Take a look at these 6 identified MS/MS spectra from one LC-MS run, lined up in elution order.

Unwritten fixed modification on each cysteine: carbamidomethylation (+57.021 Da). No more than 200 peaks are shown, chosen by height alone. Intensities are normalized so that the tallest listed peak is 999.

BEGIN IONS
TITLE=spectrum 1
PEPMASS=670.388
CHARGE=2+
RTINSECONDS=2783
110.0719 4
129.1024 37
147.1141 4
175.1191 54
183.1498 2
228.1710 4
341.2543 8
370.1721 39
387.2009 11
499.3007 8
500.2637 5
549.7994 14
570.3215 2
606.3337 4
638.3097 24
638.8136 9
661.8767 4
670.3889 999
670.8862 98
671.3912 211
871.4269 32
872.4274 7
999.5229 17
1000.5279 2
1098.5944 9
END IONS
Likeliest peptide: KLVKGEADNLPR
Chance of being right: 99%
Modifications: none
Source protein: Ribosomal RNA small subunit methyltransferase H (rsmH, Q88N84)
Protein positions: 259-270
Assignments: y(1) 175.1191; internal-VK 228.1710; b(3) 341.2543; y(4) 499.3007; y(9)^2+ 500.2637; y(10)^2+ 549.7994; y(11)^2+ 606.3337; precursor-NH3^2+ 661.8767; precursor^2+ 670.3889; precursor^2+ iso1 670.8862; y(8) 871.4269; y(8) iso1 872.4274; y(9) 999.5229; y(9) iso1 1000.5279; y(10) 1098.5944

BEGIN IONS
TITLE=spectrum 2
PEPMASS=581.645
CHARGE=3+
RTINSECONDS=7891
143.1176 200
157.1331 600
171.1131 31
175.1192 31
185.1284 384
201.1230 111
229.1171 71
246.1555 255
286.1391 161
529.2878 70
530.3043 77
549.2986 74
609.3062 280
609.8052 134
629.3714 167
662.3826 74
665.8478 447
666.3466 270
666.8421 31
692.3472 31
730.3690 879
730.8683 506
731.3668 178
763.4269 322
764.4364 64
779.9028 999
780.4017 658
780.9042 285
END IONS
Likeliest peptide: ALVELCGGREVLAEAR
Chance of being right: 90%
Modifications: only the fixed ones
Source protein: ATP phosphoribosyltransferase regulatory subunit (hisZ, Q88DD7)
Protein positions: 215-230
Assignments: a(2) 157.1331; y(1) 175.1192; b(2) 185.1284; internal-VE-CO 201.1230; internal-VE 229.1171; y(2) 246.1555; y(10)^2+ 529.2878; y(11)^2+ 609.3062; y(11)^2+ iso1 609.8052; y(12)^2+ 665.8478; y(12)^2+ iso1 666.3466; y(12)^2+ iso2 666.8421; y(13)^2+ 730.3690; y(13)^2+ iso1 730.8683; y(13)^2+ iso2 731.3668; y(14)^2+ 779.9028; y(14)^2+ iso1 780.4017; y(14)^2+ iso2 780.9042

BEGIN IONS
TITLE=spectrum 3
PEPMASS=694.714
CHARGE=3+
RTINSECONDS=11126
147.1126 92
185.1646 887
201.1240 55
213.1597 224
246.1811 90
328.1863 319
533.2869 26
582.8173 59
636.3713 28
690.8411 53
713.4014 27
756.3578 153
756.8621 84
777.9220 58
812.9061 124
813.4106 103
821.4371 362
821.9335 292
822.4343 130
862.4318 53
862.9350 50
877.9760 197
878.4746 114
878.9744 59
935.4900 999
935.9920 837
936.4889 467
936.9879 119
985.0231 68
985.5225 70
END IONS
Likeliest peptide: LVDLSESAHIERELMLVK
Chance of being right: 99%
Modifications: none
Source protein: Acetolactate synthase small subunit (ilvH, Q88DY9)
Protein positions: 73-90
Assignments: y(1) 147.1126; a(2) 185.1646; internal-LS 201.1240; b(2) 213.1597; y(2) 246.1811; b(3) 328.1863; b(10)^2+ 533.2869; y(12)^2+ 713.4014; y(13)^2+ 777.9220; y(14)^2+ 821.4371; y(14)^2+ iso1 821.9335; y(14)^2+ iso2 822.4343; b(15)^2+ 862.4318; b(15)^2+ iso1 862.9350; y(15)^2+ 877.9760; y(15)^2+ iso1 878.4746; y(15)^2+ iso2 878.9744; y(16)^2+ 935.4900; y(16)^2+ iso1 935.9920; y(16)^2+ iso2 936.4889; y(16)^2+ iso3 936.9879; y(17)^2+ 985.0231; y(17)^2+ iso1 985.5225

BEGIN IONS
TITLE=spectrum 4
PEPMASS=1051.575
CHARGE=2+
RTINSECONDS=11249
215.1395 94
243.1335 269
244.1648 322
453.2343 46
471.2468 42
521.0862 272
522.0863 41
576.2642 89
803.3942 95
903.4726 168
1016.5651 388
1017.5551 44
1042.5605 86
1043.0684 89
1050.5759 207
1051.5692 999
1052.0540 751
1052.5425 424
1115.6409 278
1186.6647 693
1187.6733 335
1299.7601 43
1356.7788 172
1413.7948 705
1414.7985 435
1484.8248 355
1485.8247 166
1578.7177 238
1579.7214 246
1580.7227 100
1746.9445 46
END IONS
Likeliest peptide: ELIDFAGGIAVLNTGHLHPK
Chance of being right: 99%
Modifications: none
Source protein: 5-aminovalerate aminotransferase DavT (davT, Q88RB9)
Protein positions: 43-62
Assignments: a(2) 215.1395; b(2) 243.1335; y(2) 244.1648; b(4)-H2O 453.2343; b(4) 471.2468; b(8) 803.3942; y(8) 903.4726; y(9) 1016.5651; precursor-H2O^2+ 1042.5605; precursor-H2O^2+ iso1 1043.0684; precursor^2+ 1051.5692; y(10) 1115.6409; y(11) 1186.6647; y(11) iso1 1187.6733; y(12) 1299.7601; y(13) 1356.7788; y(14) 1413.7948; y(14) iso1 1414.7985; y(15) 1484.8248; y(15) iso1 1485.8247; y(17) 1746.9445

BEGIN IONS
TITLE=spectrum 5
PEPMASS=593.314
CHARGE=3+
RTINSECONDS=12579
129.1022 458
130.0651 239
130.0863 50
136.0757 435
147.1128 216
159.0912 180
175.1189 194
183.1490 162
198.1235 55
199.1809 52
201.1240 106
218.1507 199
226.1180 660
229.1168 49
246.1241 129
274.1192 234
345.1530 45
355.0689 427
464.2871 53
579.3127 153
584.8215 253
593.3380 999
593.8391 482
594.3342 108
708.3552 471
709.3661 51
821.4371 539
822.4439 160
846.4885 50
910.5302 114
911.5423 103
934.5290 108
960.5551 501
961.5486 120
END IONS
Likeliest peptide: LDGTVADATLLEDGFLK
Chance of being right: 90%
Modifications: none
Source protein: Lysine / arginine / ornithine ABC transporter-periplasmic binding protein (argT, Q88EH7)
Protein positions: 175-191
Assignments: y(1)-H2O 129.1022; y(1)-NH3 130.0863; y(1) 147.1128; a(2) 201.1240; b(2) 229.1168; y(4) 464.2871; y(5) 579.3127; y(6) 708.3552; y(7) 821.4371; y(7) iso1 822.4439; y(8) 934.5290

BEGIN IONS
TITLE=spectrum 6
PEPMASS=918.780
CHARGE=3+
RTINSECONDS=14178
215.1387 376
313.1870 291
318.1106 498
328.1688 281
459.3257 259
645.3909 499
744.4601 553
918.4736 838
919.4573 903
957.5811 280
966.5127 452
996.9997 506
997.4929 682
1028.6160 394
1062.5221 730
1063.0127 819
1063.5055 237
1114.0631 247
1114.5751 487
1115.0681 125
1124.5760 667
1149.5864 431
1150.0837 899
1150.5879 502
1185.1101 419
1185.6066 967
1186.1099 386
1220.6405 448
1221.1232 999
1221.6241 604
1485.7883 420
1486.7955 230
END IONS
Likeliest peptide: LTMADVMGESAYNDDLANVVADLKAK
Chance of being right: 90%
Modifications: none
Source protein: Arginine--tRNA ligase (argS, Q88CU1)
Protein positions: 252-277
Assignments: b(2) 215.1387; internal-NVV 313.1870; internal-MAD 318.1106; b(3)-H2O 328.1688; y(4) 459.3257; y(6) 645.3909; y(7) 744.4601; y(9) 957.5811; y(19)^2+ 996.9997; y(19)^2+ iso1 997.4929; y(10) 1028.6160; y(20)^2+ 1062.5221; y(14) 1485.7883; y(14) iso1 1486.7955

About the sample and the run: The sample was sourced from Pseudomonas putida KT2440. Conditions of this sample: strain: PaW85 (KT2440 isogenic); material: whole cells; genotype: wild type; medium: M9 glucose + casamino acids; time: mid-log phase. Enzymatic digestion was performed using trypsin. Acquired on LTQ Orbitrap XL.